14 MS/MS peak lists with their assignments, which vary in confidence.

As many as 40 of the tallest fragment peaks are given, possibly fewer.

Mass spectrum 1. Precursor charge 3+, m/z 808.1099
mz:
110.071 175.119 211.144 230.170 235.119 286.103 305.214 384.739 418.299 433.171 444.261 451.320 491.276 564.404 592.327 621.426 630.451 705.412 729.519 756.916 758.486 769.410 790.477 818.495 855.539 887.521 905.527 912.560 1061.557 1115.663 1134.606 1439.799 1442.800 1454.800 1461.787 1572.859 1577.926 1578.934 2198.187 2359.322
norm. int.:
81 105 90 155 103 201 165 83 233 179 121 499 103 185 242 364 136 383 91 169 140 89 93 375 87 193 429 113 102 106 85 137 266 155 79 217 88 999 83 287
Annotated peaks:
Imm-H 110.071
internal PL 211.144
internal PH 235.119
intact tag 305.214
y1 451.320
b2 491.276
y2 564.404
b3 592.327
y3 621.426
b4 705.412
y4 758.486
b5 818.495
y5 855.539
b6-H2O 887.521
b6 905.527
y6 912.560
y7 1061.557
b8 1115.663
Call: [+304.2071]-GETLLSPLVM[+15.9949]C[+45.9877]GPHGLK[+304.2071]
Confidence: 90%

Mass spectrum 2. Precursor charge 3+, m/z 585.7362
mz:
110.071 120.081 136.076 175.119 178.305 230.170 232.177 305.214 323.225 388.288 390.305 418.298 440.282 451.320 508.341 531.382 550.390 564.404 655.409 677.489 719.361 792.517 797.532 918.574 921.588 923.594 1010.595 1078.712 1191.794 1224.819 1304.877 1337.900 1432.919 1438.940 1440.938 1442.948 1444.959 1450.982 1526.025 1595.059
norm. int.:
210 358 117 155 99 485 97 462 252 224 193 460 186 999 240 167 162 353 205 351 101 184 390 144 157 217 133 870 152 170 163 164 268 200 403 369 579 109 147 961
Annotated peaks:
intact tag 305.214
a1 390.305
b1 418.298
y1 451.320
b2 531.382
y2 564.404
y3 677.489
y4 792.517
b4 1078.712
b5 1191.794
y5 1224.819
b6 1304.877
y6 1337.900
Call: [TMTpro]-IIK[TMTpro]DILK[TMTpro]
Confidence: 99%

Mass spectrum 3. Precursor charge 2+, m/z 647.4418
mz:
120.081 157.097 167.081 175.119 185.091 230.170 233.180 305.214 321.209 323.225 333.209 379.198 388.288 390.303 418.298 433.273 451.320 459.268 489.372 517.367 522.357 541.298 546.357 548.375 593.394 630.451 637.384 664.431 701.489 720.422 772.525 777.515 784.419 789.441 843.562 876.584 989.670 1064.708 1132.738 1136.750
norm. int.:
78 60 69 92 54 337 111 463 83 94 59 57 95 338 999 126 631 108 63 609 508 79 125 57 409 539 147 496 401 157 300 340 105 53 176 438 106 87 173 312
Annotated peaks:
intact tag 305.214
a1 390.303
b1 418.298
y1 451.320
a2 489.372
b2 517.367
y2 522.357
y3 593.394
b3 630.451
y4 664.431
b4 701.489
b5 772.525
y5 777.515
b6 843.562
y6 876.584
Call: [TMTpro]-LVIAAAK[TMTpro]
Confidence: 85%
Competing matches: [TMTpro]-IVIAAAK[TMTpro] (prob. 15%)

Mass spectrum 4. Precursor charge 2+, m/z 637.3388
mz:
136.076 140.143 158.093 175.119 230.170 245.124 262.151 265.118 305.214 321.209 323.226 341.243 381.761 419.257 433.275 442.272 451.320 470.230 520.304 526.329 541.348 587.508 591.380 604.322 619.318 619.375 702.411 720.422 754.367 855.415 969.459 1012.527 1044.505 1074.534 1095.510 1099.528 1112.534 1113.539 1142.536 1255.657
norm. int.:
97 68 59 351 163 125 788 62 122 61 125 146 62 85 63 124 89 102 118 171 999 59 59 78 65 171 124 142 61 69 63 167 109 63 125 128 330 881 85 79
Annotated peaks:
Imm-Y 136.076
y1-NH3 158.093
y1 175.119
y2-NH3 245.124
y2 262.151
intact tag 305.214
b1 419.257
b2 520.304
a3 591.380
b3 619.375
b4-H2O 702.411
b4 720.422
y6 754.367
y7 855.415
b6 1012.527
Call: [TMTpro]-NTVTYESR
Confidence: 99%

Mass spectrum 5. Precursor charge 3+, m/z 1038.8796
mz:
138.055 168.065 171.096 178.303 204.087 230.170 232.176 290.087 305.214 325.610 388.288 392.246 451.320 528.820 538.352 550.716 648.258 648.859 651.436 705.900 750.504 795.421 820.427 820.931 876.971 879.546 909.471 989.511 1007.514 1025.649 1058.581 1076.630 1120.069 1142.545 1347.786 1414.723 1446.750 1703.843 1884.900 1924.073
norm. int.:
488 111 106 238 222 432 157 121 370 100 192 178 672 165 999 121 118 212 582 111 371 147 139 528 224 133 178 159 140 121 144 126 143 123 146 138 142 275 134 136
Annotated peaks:
intact tag 305.214
b1 392.246
y1 451.320
y2 538.352
y3 651.436
y4 750.504
y5 879.546
y7-CH4SO 1076.630
y10-CH4SO 1347.786
b9 1703.843
Call: [TMTpro]-SEMK[TMTpro]M[Oxidation]EIDDLASNM[Oxidation]EVISK[TMTpro]
Confidence: 45%
Competing matches: [TMTpro]-SEM[Oxidation]K[TMTpro]MEIDDLASNM[Oxidation]EVISK[TMTpro] (prob. 35%); [TMTpro]-SEM[Oxidation]K[TMTpro]M[Oxidation]EIDDLASNMEVISK[TMTpro] (prob. 5%)

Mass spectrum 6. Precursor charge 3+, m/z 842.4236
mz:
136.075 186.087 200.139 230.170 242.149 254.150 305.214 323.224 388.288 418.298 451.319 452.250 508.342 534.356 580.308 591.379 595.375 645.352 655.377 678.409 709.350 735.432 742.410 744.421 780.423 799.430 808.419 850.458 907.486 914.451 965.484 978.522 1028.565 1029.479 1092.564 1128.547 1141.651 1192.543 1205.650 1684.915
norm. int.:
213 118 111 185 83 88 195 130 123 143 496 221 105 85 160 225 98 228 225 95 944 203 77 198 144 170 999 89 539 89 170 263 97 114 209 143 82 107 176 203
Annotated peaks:
Imm-Y 136.075
internal AN 186.087
internal LQ 242.149
intact tag 305.214
y1 451.319
b1 452.250
y2-CH4SO 534.356
b2 580.308
y3-CH4SO 591.379
b3-CH4SO 645.352
y3 655.377
y4-CH4SO 678.409
b3 709.350
y5-CH4SO 735.432
y4 742.410
b4-CH4SO 744.421
a4 780.423
y5 799.430
b4 808.419
y6-CH4SO 850.458
b5 907.486
y6 914.451
y7-CH4SO 965.484
b6 978.522
b7-CH4SO 1028.565
y7 1029.479
b7 1092.564
y8-CH4SO 1128.547
b8-CH4SO 1141.651
y8 1192.543
b8 1205.650
Call: [TMTpro]-M[Oxidation]QEVVANLQYDDGSGM[Oxidation]K[TMTpro]
Confidence: 99%

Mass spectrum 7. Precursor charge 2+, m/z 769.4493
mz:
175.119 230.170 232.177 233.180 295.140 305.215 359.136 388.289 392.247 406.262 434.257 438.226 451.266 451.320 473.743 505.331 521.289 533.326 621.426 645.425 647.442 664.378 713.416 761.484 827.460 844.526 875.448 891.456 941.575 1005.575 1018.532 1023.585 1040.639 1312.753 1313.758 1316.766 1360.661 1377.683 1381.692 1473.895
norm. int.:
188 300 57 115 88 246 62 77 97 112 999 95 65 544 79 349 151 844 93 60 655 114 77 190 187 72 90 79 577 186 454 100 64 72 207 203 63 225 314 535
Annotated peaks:
intact tag 305.215
internal PM[Oxidation]N 359.136
a1 406.262
b1 434.257
y1 451.320
a2 505.331
b2 533.326
y3 647.442
b4-CH4SO 713.416
y4 761.484
b5-CH4SO 827.460
y5-CH4SO 844.526
b5 891.456
y6-CH4SO 941.575
y6 1005.575
b7-CH4SO 1023.585
y7-CH4SO 1040.639
Call: [TMTpro]-EVPM[Oxidation]NPVK[TMTpro]
Confidence: 99%

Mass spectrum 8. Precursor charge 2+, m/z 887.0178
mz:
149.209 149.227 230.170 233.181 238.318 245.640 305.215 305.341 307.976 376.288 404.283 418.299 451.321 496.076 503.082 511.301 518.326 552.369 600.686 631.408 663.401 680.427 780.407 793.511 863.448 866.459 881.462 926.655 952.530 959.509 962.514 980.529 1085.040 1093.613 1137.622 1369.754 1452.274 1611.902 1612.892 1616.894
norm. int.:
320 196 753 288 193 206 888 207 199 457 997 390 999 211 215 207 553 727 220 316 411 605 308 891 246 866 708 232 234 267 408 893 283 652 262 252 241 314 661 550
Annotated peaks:
intact tag 305.215
a1 376.288
b1 404.283
y1 451.321
b3 518.326
y2 552.369
b4 631.408
y3-NH3 663.401
y3 680.427
b5 780.407
y4 793.511
b6-H2O 863.448
b6 881.462
a7 952.530
b7-H2O 962.514
b7 980.529
b8 1093.613
y10 1369.754
Call: [+304.2071]-VGGIC[+45.9877]TVIQTK[+304.2071]
Confidence: 90%

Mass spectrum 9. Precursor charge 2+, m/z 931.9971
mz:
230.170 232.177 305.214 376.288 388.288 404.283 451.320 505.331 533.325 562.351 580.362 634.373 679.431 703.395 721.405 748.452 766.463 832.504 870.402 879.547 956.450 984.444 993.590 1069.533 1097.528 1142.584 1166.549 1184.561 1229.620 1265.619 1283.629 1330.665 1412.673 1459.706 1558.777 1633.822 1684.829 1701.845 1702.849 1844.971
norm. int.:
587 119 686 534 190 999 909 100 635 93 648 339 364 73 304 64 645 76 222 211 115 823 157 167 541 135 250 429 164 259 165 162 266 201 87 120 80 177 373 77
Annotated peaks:
intact tag 305.214
a1 376.288
b1 404.283
y1 451.320
a2 505.331
b2 533.325
y2-H2O 562.351
y2 580.362
b3 634.373
y3 679.431
b4-H2O 703.395
b4 721.405
y4-H2O 748.452
y4 766.463
b5 870.402
y5 879.547
a6 956.450
b6 984.444
y6 993.590
a7 1069.533
b7 1097.528
y7 1142.584
b8-H2O 1166.549
b8 1184.561
y8 1229.620
b9-H2O 1265.619
b9 1283.629
y9 1330.665
b10 1412.673
y10 1459.706
Call: [+304.2071]-VETSC[+45.9877]NLSVEK[+304.2071]
Confidence: 90%

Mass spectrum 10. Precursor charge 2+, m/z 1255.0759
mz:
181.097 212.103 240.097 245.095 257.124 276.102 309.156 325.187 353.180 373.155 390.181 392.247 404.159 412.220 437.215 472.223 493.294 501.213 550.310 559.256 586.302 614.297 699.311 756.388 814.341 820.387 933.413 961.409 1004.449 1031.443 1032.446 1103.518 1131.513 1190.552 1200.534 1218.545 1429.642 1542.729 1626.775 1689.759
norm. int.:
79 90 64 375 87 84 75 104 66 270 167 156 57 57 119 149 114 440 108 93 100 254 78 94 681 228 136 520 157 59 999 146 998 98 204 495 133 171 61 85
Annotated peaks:
internal PN 212.103
internal M[+15.9949]P 245.095
internal QQ 257.124
internal M[+15.9949]Q 276.102
internal PNL 325.187
internal PM[+15.9949]Q 373.155
b1 392.247
internal M[+15.9949]QQ 404.159
internal SPNL 412.220
internal PNLM[+15.9949] 472.223
b2 493.294
internal PM[+15.9949]QQ 501.213
b3 550.310
internal PM[+15.9949]QQI 614.297
b4 699.311
y7-CH4SO 756.388
b5 814.341
y7 820.387
a6 933.413
b6 961.409
a7 1004.449
b7 1032.446
a8 1103.518
b8 1131.513
a9 1190.552
b9-H2O 1200.534
b9 1218.545
b11 1429.642
b12 1542.729
b13 1689.759
Call: [+304.2071]-STGC[+45.9877]DFAVSPNLM[+15.9949]PM[+15.9949]QQIST
Confidence: 90%

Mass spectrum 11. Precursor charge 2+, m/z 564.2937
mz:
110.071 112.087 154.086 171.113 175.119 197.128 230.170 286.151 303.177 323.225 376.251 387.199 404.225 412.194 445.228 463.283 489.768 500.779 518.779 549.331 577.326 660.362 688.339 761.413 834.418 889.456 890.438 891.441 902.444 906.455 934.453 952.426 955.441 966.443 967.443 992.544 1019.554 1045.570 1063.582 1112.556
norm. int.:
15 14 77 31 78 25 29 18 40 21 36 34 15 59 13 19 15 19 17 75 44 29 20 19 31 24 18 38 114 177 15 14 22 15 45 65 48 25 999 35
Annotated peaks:
Imm-R-NH3 112.087
y1 175.119
y2-NH3 286.151
y2 303.177
b1 376.251
y3-NH3 387.199
y3 404.225
b2 463.283
a3 549.331
b3 577.326
b4-CH4SO 660.362
y6-CH4SO 688.339
b5-CH4SO 761.413
Call: [TMTpro]-ASNM[Oxidation]TQR
Confidence: 90%

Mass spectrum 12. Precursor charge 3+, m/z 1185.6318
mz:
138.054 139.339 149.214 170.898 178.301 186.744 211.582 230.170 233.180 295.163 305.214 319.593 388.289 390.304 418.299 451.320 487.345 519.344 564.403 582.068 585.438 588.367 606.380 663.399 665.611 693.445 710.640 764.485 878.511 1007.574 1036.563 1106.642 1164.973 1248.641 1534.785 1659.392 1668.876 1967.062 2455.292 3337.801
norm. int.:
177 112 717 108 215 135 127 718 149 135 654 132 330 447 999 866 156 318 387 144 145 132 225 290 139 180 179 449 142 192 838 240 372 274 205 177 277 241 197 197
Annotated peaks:
intact tag 305.214
a1 390.304
b1 418.299
y1 451.320
b2 519.344
y2 564.403
b3-H2O 588.367
b3 606.380
b4 663.399
y3 693.445
y4 764.485
y6 1007.574
b7 1036.563
y7 1106.642
b9 1248.641
y11-CH4SO 1534.785
Call: [TMTpro]-ITSGPFEPDLYK[TMTpro]SEM[Oxidation]EVQDAELK[TMTpro]
Confidence: 99%

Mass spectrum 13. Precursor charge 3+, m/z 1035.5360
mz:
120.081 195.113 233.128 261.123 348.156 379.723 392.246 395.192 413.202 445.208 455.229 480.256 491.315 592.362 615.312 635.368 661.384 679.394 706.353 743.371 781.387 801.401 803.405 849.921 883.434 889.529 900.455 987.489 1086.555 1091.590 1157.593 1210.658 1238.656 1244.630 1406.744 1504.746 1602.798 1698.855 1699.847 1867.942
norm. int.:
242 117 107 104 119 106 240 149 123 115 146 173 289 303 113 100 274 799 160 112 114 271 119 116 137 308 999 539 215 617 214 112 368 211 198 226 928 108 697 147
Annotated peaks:
Imm-F 120.081
internal PP 195.113
internal PY-CO 233.128
internal PY 261.123
internal PYS 348.156
b1 392.246
internal PPEA 395.192
internal PISD 413.202
internal PPYS 445.208
internal PPPY 455.229
y4 480.256
b2 491.315
b3 592.362
internal PPYSAV 615.312
b4-H2O 661.384
b4 679.394
y6 706.353
y15++ 801.401
y7 803.405
y16++ 849.921
y8-NH3 883.434
b6 889.529
y8 900.455
y9 987.489
y10 1086.555
b8 1091.590
y11 1157.593
a9 1210.658
b9 1238.656
y12 1244.630
b11 1406.744
y14 1504.746
y16 1698.855
Call: [TMTpro]-SVTSPISDFPAPPPYSAVSPPPEAFSR
Confidence: 99%

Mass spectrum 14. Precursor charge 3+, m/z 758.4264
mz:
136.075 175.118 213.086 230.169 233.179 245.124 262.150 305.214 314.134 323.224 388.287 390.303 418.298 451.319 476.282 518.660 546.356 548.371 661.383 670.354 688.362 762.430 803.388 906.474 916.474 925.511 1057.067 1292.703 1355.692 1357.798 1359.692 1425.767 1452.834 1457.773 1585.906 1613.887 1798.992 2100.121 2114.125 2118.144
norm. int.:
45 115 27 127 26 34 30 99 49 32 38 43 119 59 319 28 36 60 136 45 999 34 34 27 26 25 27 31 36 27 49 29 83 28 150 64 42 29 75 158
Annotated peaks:
Imm-Y 136.075
y1 175.118
internal DP 213.086
y2-NH3 245.124
y2 262.150
intact tag 305.214
internal PDT 314.134
a1 390.303
b1 418.298
y4 476.282
b2 546.356
b3 661.383
y6-H2O 670.354
y6 688.362
b4 762.430
y7 803.388
y8 916.474
b6 1357.798
b8 1585.906
Call: [TMTpro]-LQDTYK[TMTpro]LDPDTISR
Confidence: 99%

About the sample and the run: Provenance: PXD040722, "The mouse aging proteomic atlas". The sample originates from Mus musculus. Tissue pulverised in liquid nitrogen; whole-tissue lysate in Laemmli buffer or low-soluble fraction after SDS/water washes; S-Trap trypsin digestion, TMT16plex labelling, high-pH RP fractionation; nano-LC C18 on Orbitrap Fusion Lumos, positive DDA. The peptides come from proteins digested with trypsin. What were the spectra measured on? Orbitrap Fusion Lumos.